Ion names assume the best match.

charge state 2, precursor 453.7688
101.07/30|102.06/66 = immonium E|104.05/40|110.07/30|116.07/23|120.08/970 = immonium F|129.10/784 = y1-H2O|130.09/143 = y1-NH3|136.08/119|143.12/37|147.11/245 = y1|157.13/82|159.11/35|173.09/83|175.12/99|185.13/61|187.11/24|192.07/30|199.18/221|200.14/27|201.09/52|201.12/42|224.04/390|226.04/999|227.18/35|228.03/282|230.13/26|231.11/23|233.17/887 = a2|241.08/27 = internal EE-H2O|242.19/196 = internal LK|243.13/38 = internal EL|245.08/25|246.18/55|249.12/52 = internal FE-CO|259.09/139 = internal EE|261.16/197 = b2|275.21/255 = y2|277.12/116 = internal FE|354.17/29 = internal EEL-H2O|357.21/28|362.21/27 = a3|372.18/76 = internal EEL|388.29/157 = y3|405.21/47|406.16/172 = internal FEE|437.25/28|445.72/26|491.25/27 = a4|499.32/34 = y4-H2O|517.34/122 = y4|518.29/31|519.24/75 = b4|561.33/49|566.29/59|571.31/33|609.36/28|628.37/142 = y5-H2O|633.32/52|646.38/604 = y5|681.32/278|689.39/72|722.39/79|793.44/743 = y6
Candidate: LFEELKK 0.99
Modified residues: none; Formula: C43H71N9O12; Mass error: +0.9 ppm; Intensity explained: 63%; Bond coverage: 6 of 6; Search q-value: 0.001; Taxon: Bacillus subtilis; Neutral mass: 905.523 Da; Order taken from the database: none

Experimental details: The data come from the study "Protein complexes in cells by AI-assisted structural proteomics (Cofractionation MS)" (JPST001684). The sample originates from Bacillus subtilis subsp. subtilis str. 168. Sample conditions: strain: 168. Proteolysis was carried out with trypsin. MS used: Q Exactive.